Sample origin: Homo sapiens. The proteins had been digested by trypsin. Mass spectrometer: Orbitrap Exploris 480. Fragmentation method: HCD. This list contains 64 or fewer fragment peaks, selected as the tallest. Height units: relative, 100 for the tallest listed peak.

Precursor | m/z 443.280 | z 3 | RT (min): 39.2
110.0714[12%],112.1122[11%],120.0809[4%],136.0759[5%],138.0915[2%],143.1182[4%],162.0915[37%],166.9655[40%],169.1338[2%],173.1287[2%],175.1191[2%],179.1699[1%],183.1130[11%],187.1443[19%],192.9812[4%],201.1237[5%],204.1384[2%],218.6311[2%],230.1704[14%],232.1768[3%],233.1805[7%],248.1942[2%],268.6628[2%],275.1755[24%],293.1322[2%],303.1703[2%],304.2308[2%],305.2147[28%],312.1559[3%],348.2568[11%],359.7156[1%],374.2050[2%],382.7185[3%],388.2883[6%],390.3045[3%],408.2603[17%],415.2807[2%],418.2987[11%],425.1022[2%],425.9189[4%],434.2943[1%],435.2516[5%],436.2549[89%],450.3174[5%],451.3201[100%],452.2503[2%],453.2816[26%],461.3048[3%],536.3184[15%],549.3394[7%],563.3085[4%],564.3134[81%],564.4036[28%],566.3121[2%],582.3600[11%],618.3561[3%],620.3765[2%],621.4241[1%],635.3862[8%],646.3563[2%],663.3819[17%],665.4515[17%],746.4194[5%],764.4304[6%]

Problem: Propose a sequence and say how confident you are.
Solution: [TMTpro]-IMASGIK[TMTpro] [near certain]

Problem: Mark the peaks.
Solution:
m/z 451.3201: y1
m/z 305.2147: intact tag
m/z 564.4036: y2
m/z 418.2987: b1
m/z 549.3394: b2
m/z 764.4304: b5
m/z 746.4194: b5-H2O
m/z 390.3045: a1
m/z 620.3765: b3
m/z 621.4241: y3
m/z 434.2943: y1-NH3

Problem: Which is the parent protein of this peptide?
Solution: PR domain zinc finger protein 2 (PRDM2, Q13029), residues 1275 to 1281.

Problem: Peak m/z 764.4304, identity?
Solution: The peak at m/z 764.4304 belongs to b5, i.e. the first 5 residues (IMASG), charge 1+.